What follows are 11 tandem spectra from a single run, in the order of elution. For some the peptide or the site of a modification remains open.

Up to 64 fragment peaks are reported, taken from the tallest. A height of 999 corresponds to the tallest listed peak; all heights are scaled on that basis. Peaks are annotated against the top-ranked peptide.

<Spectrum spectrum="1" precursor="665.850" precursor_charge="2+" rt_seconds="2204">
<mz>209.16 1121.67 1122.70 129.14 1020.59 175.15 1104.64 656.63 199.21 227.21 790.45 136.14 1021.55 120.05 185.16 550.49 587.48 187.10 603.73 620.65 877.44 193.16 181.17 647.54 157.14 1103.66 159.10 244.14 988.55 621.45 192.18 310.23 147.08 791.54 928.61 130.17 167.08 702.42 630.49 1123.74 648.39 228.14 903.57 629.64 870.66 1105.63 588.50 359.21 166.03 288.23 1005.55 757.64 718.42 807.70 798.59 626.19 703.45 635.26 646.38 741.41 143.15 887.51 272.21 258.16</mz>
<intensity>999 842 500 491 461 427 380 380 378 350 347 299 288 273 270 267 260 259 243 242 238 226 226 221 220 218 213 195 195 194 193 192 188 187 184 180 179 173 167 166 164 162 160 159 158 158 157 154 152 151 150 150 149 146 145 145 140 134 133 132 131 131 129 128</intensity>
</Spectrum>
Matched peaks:
mz,ion
175.15,y1
288.23,y2
587.48,y5
702.42,y6
1020.59,y9
1121.67,y10
209.16,b2
310.23,b3
157.14,y1-H2O
1103.66,y10-H2O
1104.64,y10-NH3
181.17,a2
656.63,prec-H2O^2
120.05,F immonium
1021.55,y9 isotope
1105.63,y10-NH3 isotope
1122.70,y10 isotope
Interpretation: AHTGNFDIVSLR as its M+1 isotope
Match probability: 99%

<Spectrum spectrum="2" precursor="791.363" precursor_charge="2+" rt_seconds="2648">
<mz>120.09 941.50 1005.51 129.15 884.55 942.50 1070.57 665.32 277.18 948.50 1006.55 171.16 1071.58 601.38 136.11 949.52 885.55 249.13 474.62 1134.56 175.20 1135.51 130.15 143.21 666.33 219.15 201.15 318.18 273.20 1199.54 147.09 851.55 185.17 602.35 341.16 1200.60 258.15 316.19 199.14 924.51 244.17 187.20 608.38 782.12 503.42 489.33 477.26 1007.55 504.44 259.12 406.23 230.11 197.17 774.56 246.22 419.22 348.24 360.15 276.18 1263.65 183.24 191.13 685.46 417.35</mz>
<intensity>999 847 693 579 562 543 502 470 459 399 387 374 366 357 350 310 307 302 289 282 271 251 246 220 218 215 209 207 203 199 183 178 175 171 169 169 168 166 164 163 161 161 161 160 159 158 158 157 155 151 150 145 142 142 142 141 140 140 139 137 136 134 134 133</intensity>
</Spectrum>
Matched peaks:
mz,ion
175.20,y1
246.22,y2
360.15,y3
608.38,y5
665.32,y6
851.55,y7
948.50,y8
1005.51,y9
503.42,y9^2
1134.56,y10
1263.65,y11
171.16,b2
318.18,b3
489.33,y4-H2O
143.21,a2
419.22,a4
782.12,prec-H2O^2
120.09,F immonium
666.33,y6 isotope
949.52,y8 isotope
1006.55,y9 isotope
1135.51,y10 isotope
Interpretation: VAFEEGPWGTM[Oxidation]NAR as its M+1 isotope
Match probability: 99%

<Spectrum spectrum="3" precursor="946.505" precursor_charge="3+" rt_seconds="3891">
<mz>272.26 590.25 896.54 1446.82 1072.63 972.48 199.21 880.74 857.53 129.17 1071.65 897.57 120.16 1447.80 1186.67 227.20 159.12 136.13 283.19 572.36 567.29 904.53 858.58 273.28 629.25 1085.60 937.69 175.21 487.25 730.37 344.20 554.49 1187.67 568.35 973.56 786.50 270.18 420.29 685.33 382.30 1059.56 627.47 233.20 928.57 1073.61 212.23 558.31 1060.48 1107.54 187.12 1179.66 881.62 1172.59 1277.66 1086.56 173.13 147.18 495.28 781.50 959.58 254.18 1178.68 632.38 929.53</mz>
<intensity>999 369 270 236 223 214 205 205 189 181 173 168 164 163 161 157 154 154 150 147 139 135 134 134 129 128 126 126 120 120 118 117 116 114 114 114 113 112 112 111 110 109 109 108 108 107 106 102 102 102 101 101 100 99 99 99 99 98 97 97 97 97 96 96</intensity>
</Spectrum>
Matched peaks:
mz,ion
175.21,y1
572.36,y5
685.33,y6
786.50,y7
857.53,y8
972.48,y9
1085.60,y10
1186.67,y11
1446.82,y13
173.13,b2
896.54,b8
1107.54,b10
554.49,b10^2
1178.68,b11
590.25,b11^2
1277.66,b12
254.18,b3-H2O or y2-H2O
272.26,y2 or b3
136.13,Y immonium
159.12,W immonium
858.58,y8 isotope
897.57,b8 isotope
973.56,y9 isotope
1086.56,y10 isotope
1187.67,y11 isotope
1447.80,y13 isotope
Interpretation: ATVNKPVWPNAVLPYTIDATLANDPR as its M+1 isotope
Match probability: 99%

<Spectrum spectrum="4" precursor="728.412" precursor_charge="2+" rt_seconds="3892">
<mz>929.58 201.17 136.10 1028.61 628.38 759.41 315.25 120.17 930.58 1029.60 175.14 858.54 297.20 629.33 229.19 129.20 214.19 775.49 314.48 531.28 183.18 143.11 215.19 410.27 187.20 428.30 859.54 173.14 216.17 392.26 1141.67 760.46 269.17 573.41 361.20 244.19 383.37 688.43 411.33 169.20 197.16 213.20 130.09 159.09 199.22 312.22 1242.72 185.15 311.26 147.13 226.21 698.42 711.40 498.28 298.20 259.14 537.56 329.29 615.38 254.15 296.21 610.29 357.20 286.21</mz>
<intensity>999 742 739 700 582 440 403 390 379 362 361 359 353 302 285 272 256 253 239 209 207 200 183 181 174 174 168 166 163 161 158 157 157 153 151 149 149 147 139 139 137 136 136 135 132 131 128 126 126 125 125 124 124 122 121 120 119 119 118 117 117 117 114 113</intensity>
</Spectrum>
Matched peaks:
mz,ion
175.14,y1
573.41,y4
688.43,y5
759.41,y6
858.54,y7
929.58,y8
1028.61,y9
1141.67,y10
1242.72,y11
214.19,b2
315.25,b3
428.30,b4
197.16,b2-NH3
297.20,b3-H2O
410.27,b4-H2O
760.46,y6 isotope
859.54,y7 isotope
930.58,y8 isotope
1029.60,y9 isotope
Interpretation: VNTLVAVADE[Carbamidomethyl]LVR
Match probability: 65%
Lower-ranked matches: VNTLVAVAD[Carbamidomethyl]ELVR - 10%
The doubt is over which residue is modified.

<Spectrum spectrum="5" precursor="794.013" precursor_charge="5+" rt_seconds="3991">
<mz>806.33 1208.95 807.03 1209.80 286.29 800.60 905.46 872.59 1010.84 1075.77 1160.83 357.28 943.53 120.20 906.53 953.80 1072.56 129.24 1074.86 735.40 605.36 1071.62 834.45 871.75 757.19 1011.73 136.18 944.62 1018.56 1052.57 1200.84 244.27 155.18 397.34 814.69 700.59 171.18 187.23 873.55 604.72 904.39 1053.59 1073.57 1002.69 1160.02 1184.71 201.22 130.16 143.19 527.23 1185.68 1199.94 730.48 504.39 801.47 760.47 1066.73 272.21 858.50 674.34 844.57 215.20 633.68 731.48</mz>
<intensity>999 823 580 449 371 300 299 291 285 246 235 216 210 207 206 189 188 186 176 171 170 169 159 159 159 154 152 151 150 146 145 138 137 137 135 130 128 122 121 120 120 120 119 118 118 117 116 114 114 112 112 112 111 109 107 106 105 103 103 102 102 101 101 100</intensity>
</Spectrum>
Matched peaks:
mz,ion
872.59,y8
943.53,y9
1071.62,y10
1184.71,y11
757.19,y14^2
953.80,y17^2
1010.84,y18^2
1160.02,y21^2
1208.95,y22^2
806.33,y22^3
171.18,b2
286.29,b3
129.24,y1-H2O
143.19,a2
357.28,a4
674.34,y18^3 or b13-H2O^2
700.59,y13^2 or a7
120.20,F immonium
136.18,Y immonium
873.55,y8 isotope
944.62,y9 isotope
Interpretation: LGDVFPVNHTADVAIPGLENYDDLSKLQATLRGPNSK as its M+1 isotope
Match probability: 85%

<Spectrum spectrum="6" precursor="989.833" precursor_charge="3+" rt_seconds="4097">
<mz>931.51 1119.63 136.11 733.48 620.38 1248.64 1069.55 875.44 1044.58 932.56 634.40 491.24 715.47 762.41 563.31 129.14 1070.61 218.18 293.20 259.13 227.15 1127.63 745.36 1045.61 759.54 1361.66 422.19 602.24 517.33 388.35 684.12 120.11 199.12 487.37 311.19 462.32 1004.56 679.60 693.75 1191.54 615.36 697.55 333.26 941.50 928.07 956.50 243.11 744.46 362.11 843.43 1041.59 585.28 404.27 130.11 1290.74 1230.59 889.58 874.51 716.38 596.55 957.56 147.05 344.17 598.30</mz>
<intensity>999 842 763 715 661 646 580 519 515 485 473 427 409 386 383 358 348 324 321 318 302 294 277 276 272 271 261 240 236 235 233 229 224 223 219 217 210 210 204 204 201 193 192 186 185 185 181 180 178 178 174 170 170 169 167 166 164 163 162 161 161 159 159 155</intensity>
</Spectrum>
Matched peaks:
mz,ion
147.05,y1
218.18,y2
388.35,y4
517.33,y5
259.13,y5^2
759.54,y7
874.51,y8
931.51,y9
1044.58,y10
1191.54,y11
596.55,y11^2
227.15,b2
956.50,b8
1069.55,b9
733.48,b13^2
679.60,b17^3
129.14,y1-H2O
1361.66,y24-H2O^2
199.12,a2
1041.59,a9
120.11,F immonium
136.11,Y immonium
932.56,y9 isotope
1045.61,y10 isotope
1070.61,b9 isotope
Interpretation: ILKGEYDHLPEVAFYM[Oxidation]IGDIEEAVAK as its M+1 isotope
Match probability: 99%

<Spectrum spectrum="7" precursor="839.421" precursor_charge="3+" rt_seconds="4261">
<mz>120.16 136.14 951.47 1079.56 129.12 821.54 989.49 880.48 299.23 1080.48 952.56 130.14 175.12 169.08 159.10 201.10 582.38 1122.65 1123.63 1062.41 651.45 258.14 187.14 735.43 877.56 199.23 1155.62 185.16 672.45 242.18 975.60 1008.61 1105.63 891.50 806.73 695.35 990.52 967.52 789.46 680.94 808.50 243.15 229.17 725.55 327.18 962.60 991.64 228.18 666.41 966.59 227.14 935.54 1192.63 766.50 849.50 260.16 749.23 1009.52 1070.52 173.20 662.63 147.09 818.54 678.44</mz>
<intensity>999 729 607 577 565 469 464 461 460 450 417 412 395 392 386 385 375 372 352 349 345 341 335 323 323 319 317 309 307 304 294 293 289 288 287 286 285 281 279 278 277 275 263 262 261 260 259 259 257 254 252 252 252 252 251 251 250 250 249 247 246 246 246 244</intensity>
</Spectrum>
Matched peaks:
mz,ion
175.12,y1
582.38,y4
695.35,y5
766.50,y6
880.48,y7
951.47,y8
1079.56,y9
1192.63,y10
680.94,y12^2
1008.61,b8
1155.62,b9
662.63,b11^2
818.54,b14^2
967.52,b17^2
678.44,y5-NH3
120.16,F immonium
136.14,Y immonium
952.56,y8 isotope
1080.48,y9 isotope
Interpretation: EEFVKDFIFPAIQANAIYEDR as its M+1 isotope
Match probability: 99%

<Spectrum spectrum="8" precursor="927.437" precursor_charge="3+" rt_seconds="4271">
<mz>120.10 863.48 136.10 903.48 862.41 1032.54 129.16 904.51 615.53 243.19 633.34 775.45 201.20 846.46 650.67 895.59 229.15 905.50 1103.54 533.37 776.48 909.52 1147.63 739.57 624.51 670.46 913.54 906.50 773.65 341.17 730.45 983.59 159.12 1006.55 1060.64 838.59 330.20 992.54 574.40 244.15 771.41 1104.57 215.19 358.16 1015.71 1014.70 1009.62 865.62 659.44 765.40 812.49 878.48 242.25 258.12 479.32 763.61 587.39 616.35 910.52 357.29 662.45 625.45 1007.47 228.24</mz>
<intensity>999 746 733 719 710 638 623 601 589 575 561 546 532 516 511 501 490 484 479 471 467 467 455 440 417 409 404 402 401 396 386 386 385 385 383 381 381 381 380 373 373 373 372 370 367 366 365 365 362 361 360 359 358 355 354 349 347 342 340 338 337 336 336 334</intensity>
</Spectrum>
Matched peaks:
mz,ion
533.37,y5
662.45,y6
775.45,y7
846.46,y8
903.48,y9
1032.54,y10
1103.54,y11
243.19,b2
624.51,b10^2
838.59,b14^2
129.16,y1-H2O
215.19,a2
1104.57,y11 isotope
Interpretation: LEM[Oxidation]EKEELQTAVEEAEGALEAEEGK as its M+2 isotope
Match probability: 99%

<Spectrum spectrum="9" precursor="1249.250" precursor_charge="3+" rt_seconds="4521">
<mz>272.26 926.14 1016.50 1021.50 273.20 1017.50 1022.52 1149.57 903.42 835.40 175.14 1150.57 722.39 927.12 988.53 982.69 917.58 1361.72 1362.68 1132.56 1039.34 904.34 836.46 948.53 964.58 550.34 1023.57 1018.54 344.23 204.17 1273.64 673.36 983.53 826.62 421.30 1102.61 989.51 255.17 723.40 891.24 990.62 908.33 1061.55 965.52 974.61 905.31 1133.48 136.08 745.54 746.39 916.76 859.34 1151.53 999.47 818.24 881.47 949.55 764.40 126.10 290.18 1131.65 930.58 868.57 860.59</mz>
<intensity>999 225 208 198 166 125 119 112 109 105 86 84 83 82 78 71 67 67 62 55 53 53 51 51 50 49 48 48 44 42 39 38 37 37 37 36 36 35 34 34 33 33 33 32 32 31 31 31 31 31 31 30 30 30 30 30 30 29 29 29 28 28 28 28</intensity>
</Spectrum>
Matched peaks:
mz,ion
175.14,y1
272.26,y2
550.34,y4
722.39,y6
835.40,y7
964.58,y8
1021.50,y9
1149.57,y10
1361.72,y12
344.23,b3
903.42,b7
1016.50,b8
1273.64,b10
926.14,b16^2
982.69,b17^2
255.17,y2-NH3
1131.65,y10-H2O
1132.56,y10-NH3
999.47,b8-NH3
988.53,a8
136.08,Y immonium
723.40,y6 isotope
836.46,y7 isotope
904.34,b7 isotope
965.52,y8 isotope
1017.50,b8 isotope
1022.52,y9 isotope
1133.48,y10-NH3 isotope
1150.57,y10 isotope
Interpretation: DDINC[Carbamidomethyl]ERLPC[Carbamidomethyl]SFGSQALLGSYIVQGELGDYDPR as its M+1 isotope
Match probability: 98%

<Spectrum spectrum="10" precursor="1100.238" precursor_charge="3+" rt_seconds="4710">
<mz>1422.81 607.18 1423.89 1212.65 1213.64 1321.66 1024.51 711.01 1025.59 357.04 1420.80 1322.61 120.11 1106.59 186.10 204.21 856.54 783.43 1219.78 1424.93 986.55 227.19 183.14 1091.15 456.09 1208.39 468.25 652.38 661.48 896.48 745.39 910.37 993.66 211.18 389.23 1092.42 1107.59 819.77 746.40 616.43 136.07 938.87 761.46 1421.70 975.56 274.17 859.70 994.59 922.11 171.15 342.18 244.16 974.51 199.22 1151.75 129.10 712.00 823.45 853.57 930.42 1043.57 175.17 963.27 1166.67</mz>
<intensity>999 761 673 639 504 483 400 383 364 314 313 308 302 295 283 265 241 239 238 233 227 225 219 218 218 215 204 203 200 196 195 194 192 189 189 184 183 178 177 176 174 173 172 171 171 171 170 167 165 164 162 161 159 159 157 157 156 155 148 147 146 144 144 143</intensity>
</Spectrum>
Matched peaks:
mz,ion
204.21,y2
616.43,y6
745.39,y7
986.55,y9
1212.65,y11
607.18,y11^2
1422.81,y13
761.46,y14^2
171.15,b2
1024.51,b9
1321.66,b12
661.48,b12^2
1420.80,b13
711.01,b13^2
1092.42,b20^2
129.10,y1-H2O
186.10,y2-H2O
856.54,y8-NH3
1043.57,b19^2 or y28^3
120.11,F immonium
136.07,Y immonium
1213.64,y11 isotope
1322.61,b12 isotope
1421.70,b13 isotope
1423.89,y13 isotope
Interpretation: AVFYGFHSDPSLVLENVPLPEIQEGEILGK as its M+1 isotope
Match probability: 85%

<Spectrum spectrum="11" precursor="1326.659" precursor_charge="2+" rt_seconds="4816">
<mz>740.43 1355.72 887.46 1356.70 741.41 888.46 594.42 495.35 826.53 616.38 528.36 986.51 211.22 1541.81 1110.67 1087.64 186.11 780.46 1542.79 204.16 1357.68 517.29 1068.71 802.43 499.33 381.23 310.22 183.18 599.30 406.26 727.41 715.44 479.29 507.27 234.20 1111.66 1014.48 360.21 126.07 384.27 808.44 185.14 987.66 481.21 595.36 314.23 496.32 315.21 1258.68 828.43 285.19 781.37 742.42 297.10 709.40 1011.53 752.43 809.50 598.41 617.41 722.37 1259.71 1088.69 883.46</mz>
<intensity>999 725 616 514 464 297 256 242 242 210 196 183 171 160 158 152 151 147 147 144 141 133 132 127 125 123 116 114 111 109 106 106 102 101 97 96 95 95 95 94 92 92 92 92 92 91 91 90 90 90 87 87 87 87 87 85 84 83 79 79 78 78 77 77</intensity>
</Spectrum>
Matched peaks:
mz,ion
234.20,y2
381.23,y3
528.36,y4
740.43,y6
887.46,y7
986.51,y8
1087.64,y9
1258.68,y11
1355.72,y12
1541.81,y13
517.29,b5
727.41,b7
826.53,b8
883.46,b9
1011.53,b10
1110.67,b11
722.37,y6-H2O
185.14,b2-H2O
314.23,b3-H2O
499.33,b5-H2O
709.40,b7-H2O
808.44,b8-H2O
741.41,y6 isotope
888.46,y7 isotope
987.66,y8 isotope
1088.69,y9 isotope
1111.66,b11 isotope
1259.71,y11 isotope
1356.70,y12 isotope
1542.79,y13 isotope
Interpretation: TTEGQPLVGQVWPGNTVFPDFFSK as its M+1 isotope
Match probability: 95%

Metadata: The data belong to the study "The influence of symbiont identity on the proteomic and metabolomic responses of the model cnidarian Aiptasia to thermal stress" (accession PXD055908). Source organism: Exaiptasia diaphana. The study asks how the identity of the dinoflagellate symbiont (native Breviolum minutum versus non-native Symbiodinium microadriaticum or Durusdinium trenchii) shapes the host proteome and metabolome response of the anemone Aiptasia to heat stress. Inoculated anemones were kept at control temperature or ramped to 32 °C, with 5 replicate jars per symbiont and temperature, and the host fraction was analysed. Sample conditions: material: host tissue fraction (symbionts removed). Proteins were subjected to digestion with trypsin. Fragmentation was carried out by HCD, with Orbitrap Fusion Lumos as the instrument. Fragments were measured at unit resolution, so match them within 0.5 m/z.